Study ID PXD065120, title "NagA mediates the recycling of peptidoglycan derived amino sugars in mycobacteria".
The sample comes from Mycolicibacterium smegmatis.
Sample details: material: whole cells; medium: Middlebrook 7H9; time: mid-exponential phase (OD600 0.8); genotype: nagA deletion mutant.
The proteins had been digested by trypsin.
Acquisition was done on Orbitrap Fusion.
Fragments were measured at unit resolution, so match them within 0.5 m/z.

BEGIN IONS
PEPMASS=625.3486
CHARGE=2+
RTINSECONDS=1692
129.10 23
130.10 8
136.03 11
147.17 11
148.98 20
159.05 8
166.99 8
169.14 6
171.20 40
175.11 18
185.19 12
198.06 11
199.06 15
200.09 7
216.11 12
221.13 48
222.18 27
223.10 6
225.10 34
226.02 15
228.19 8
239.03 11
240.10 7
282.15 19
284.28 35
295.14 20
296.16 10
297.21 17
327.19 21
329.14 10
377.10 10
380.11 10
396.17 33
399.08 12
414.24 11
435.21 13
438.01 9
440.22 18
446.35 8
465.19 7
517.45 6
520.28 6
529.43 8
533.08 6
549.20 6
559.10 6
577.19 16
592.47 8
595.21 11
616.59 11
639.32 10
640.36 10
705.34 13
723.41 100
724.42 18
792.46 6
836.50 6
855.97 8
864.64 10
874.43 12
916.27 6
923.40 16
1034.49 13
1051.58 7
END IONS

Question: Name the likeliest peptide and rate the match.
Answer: VVQSIPGGIDHK (high, 99%)

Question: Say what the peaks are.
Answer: 129.10 y1-H2O, 147.17 y1, 171.20 a2, 199.06 b2, 284.28 y2, 327.19 b3, 396.17 b4-H2O, 399.08 y3, 414.24 b4, 517.45 y10-H2O^2+, 616.59 prec-H2O^2+, 705.34 y7-H2O, 723.41 y7, 724.42 y7 13C, 836.50 y8, 923.40 y9, 1034.49 y10-NH3, 1051.58 y10